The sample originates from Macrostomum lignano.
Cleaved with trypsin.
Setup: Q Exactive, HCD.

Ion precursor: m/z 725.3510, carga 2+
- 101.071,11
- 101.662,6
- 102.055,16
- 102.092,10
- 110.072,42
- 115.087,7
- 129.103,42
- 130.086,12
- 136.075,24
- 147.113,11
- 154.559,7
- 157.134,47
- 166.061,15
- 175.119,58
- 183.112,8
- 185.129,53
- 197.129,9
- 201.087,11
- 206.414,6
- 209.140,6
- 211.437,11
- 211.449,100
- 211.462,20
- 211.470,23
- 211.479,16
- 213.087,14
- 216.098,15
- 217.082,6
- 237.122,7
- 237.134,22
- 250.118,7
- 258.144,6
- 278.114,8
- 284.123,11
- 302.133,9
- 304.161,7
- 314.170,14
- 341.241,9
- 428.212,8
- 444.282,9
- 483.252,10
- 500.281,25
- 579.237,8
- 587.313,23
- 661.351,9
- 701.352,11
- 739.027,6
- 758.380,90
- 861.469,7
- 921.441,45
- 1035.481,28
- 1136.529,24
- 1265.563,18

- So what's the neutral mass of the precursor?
  A neutral mass of 1448.687 Da follows from (m/z − 1.00728) × 2.

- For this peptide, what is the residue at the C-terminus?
  Arginine, written R.

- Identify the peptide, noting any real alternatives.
  IAETNYGNSPVER [very strong]

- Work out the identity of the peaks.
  [(175.119, "y(1)+"), (304.161, "y(2)+"), (500.281, "y(4)+"), (587.313, "y(5)+"), (701.352, "y(6)+"), (758.380, "y(7)+"), (921.441, "y(8)+"), (1035.481, "y(9)+"), (1136.529, "y(10)+"), (1265.563, "y(11)+"), (185.129, "b(2)+"), (314.170, "b(3)+"), (483.252, "y(4)-NH3+"), (157.134, "a(2)+"), (197.129, "PV internal"), (201.087, "AE internal"), (216.098, "TN internal"), (250.118, "NY-CO internal"), (278.114, "NY internal"), (284.123, "AET-H2O internal"), (302.133, "AET internal"), (102.055, "imm E"), (136.075, "imm Y")]

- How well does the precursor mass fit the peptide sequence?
  The calculated m/z equals 725.3521; accordingly, the error equals -1.5 ppm.

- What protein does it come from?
  Secreted protein (A0A1I8I3R7), residues 133 to 145; it is shared, with other genes numbering 2.

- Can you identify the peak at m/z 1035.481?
  The peak at m/z 1035.481 is y(9)+: the last 9 residues (NYGNSPVER), charge 1+.